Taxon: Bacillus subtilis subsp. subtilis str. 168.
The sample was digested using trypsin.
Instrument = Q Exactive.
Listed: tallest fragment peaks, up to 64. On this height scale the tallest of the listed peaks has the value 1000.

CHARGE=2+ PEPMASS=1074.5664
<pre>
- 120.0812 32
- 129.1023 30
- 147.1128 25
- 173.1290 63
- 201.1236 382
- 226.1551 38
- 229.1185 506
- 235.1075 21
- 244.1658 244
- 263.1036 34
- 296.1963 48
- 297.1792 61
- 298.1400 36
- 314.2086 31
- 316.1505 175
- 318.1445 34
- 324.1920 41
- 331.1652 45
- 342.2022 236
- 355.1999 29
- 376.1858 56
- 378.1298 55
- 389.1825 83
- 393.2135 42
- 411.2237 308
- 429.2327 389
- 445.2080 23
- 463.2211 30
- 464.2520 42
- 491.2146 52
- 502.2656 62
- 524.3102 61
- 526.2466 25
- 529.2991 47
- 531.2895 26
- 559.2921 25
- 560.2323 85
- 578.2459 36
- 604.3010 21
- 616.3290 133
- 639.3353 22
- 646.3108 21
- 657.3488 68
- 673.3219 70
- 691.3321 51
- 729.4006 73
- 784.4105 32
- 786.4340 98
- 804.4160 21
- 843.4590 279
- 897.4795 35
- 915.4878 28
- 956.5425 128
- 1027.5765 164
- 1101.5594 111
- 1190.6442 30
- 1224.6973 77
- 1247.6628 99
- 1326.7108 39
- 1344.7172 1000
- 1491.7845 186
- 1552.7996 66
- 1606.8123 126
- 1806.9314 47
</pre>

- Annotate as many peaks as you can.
  y1 at 147.1128; y2 at 244.1658; y5 at 529.2991; y6 at 616.3290; y8 at 786.4340; y9 at 843.4590; y10 at 956.5425; y11 at 1027.5765; y12 at 1190.6442; y13 at 1247.6628; y14 at 1344.7172; y15 at 1491.7845; y16 at 1606.8123; y18 at 1806.9314; b2 at 229.1185; b3 at 342.2022; b4 at 429.2327; b6 at 657.3488; b7 at 804.4160; y1-H2O at 129.1023; y2-H2O at 226.1551; y3-H2O at 355.1999; y14-H2O at 1326.7108; b3-H2O at 324.1920; b4-H2O at 411.2237; b5-H2O at 524.3102; b6-H2O at 639.3353; a2 at 201.1236; a3 at 314.2086; internal-YA at 235.1075; internal-DF at 263.1036; internal-SLD-H2O at 298.1400; internal-SLD at 316.1505; internal-PGY at 318.1445; internal-LDF at 376.1858; internal-PGYA at 389.1825; internal-SLDF at 463.2211; internal-PGYAI at 502.2656; internal-PGYAIG at 559.2921; imm. F at 120.0812

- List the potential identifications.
  * DLISLDFPGYAIGGLSVGEPK: near certain

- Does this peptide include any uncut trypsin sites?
  Zero missed sites.

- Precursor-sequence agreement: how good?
  +1.5 ppm, based on a calculated m/z of 1074.5648.

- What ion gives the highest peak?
  m/z 1344.7172: y14, the last 14 residues (PGYAIGGLSVGEPK), charge 1+.

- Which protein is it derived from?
  Queuine tRNA-ribosyltransferase (tgt, O32053), residues 207 to 227.